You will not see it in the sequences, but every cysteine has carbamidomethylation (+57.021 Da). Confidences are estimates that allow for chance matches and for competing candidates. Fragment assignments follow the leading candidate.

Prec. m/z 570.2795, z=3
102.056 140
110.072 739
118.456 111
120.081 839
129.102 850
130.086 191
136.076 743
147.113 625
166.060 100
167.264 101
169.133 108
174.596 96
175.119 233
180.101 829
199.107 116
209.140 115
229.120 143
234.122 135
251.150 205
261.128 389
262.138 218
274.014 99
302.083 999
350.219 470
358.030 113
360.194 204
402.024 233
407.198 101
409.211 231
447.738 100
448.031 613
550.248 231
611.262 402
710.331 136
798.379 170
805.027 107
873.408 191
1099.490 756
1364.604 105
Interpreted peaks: 102.056 = E immonium, 110.072 = H immonium, 120.081 = F immonium, 129.102 = y1-H2O, 130.086 = y1-NH3, 136.076 = Y immonium, 147.113 = y1, 251.150 = internal-LH, 261.128 = b2, 262.138 = y2, 350.219 = internal-VLH, 360.194 = b3, 409.211 = y3, 550.248 = y9 2+, 611.262 = y5, 710.331 = y6, 798.379 = y13 2+, 873.408 = y7, 1099.490 = y9
Candidates, best first: {"IM[+15.9949]VLHPEYVSDFDK": "99%"}
Modified residues: oxidation on M2; Chemical formula: C78H117N17O24S; Theoretical neutral mass: 1707.8178 Da; Precursor mass error: -0.7 ppm; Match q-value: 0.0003; Precursor neutral mass: 1707.817 Da

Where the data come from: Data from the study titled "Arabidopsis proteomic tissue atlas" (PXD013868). Source species: Arabidopsis thaliana. The sample: strain: Columbia-0; genotype: wild type. Digestion protease: trypsin. Instrument used: Q Exactive HF. Fragmentation used: HCD.